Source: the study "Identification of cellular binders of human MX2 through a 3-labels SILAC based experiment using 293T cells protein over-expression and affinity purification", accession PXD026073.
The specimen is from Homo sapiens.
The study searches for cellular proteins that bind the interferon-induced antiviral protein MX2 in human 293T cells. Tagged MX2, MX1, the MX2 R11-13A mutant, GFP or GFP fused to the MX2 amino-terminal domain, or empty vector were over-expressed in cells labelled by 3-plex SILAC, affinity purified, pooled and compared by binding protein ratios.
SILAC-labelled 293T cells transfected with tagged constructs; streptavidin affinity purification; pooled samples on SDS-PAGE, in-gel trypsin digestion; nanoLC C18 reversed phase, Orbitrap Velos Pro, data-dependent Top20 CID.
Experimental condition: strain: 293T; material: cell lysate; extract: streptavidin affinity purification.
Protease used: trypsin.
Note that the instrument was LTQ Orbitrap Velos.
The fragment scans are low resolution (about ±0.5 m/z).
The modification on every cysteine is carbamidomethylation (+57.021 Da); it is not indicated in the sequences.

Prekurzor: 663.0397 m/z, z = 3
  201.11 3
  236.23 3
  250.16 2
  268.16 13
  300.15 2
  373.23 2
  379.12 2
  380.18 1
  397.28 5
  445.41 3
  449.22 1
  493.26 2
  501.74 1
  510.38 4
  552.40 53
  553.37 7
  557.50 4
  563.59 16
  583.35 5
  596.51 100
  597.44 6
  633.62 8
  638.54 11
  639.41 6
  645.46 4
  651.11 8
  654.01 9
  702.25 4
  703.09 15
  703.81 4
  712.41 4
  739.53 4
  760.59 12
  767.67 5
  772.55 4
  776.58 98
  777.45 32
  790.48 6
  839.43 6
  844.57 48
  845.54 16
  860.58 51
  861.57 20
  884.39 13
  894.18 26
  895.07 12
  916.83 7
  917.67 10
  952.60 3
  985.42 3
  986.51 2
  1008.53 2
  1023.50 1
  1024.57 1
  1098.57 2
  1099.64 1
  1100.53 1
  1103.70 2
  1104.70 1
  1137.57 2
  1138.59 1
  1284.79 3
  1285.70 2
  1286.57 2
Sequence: AEVK(+8.01)FEGDTLVNR(+10.01)IELK(+8.01) - very strong, 99%
Modified residues: a heavy SILAC label on K4, a heavy SILAC label on R13 and a heavy SILAC label on K17
Molecular formula: C69[13C]18H145N15[15N]8O28
Calculated monoisotopic mass: 1986.0996 Da
Share of listed intensity explained: 71%
Backbone bonds with an ion: 12 of 16
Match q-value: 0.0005
Precursor neutral mass: 1986.097 Da
Stretches of unproven order: A1-E2, G7-D8, N12-R13, L16-K17
Explained peaks: 596.51 y15+++ | 776.58 y13++ | 552.40 y9++ | 860.58 b15++ | 844.57 y14++ | 894.18 y15++ | 563.59 y14+++ | 703.09 y12++ | 884.39 b8 | 268.16 y2 | 638.54 y11++ | 633.62 y16-H2O+++ | 790.48 y6 | 583.35 b5 | 397.28 y3 | 510.38 y4 | 772.55 y6-H2O | 739.53 b13++ | 712.41 b6 | 201.11 b2 | 985.42 b9 | 445.41 y7++ | 250.16 y2-H2O | 300.15 b3 | 1098.57 b10 | 986.51 b9 isotope | 1103.70 y9 | 1099.64 b10 isotope | 1104.70 y9 isotope